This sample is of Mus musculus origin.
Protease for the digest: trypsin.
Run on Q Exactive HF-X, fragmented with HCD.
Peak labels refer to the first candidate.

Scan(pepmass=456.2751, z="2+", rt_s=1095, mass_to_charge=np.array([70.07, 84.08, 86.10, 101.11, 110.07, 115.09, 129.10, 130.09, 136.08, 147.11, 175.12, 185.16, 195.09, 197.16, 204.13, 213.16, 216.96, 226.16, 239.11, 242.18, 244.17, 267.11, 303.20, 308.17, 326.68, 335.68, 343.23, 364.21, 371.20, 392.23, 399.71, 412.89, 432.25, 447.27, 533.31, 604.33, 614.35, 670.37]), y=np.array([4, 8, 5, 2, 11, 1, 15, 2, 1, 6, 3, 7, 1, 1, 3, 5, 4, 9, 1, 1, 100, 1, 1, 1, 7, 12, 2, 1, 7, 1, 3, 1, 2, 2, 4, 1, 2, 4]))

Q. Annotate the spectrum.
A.
K-NH3 immonium	84.08
L/I immonium	86.10
a1	101.11
H immonium	110.07
y1-H2O	129.10
y1-NH3	130.09
y1	147.11
b2	242.18
y5-H2O(2+)	326.68
y5(2+)	335.68
y6(2+)	392.23
y3	432.25
p-H2O(2+)	447.27
y4	533.31
y5	670.37

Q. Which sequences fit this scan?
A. KIHTREK (highly likely, 95%)

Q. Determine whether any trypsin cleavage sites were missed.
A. 2 missed: after K1 and R5.

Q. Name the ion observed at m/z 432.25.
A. mz=432.25; ion=y3; description=the last 3 residues (REK), charge 1+